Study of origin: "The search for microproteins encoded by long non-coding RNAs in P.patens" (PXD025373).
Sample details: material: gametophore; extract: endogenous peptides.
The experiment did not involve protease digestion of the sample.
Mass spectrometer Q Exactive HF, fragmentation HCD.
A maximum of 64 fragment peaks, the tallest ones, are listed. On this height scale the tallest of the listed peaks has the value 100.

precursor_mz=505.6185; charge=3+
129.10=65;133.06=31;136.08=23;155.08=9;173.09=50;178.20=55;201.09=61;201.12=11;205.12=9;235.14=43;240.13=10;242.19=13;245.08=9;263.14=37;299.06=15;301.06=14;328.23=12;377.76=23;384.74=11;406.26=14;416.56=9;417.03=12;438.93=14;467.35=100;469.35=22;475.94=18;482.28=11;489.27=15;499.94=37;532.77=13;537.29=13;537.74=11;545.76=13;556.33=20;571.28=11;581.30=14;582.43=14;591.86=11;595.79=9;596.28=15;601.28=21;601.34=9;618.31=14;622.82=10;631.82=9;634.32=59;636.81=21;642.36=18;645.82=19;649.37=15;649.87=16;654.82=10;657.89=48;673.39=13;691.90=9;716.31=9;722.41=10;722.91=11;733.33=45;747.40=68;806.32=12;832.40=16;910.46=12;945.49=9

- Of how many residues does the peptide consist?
  Number of residues: 13.

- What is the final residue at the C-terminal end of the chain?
  Asparagine [N].

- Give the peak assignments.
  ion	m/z
y(1)	133.06
y(4)	489.27
y(5)	618.31
y(6)	733.33
y(7)	832.40
y(8)	945.49
y(9)++	537.29
y(10)++	601.34
y(11)++	657.89
y(11)+++	438.93
y(12)++	722.41
b(2)	201.09
b(11)++	642.36
b(12)++	691.90
y(5)-NH3	601.28
y(6)-NH3	716.31
y(11)-NH3++	649.37
a(2)	173.09
parent-NH3+++	499.94
y(11)-NH3++ isotope	649.87
y(12)++ isotope	722.91

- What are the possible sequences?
  AELKKIVDEEKVN
Probability: 99%
Close rivals: none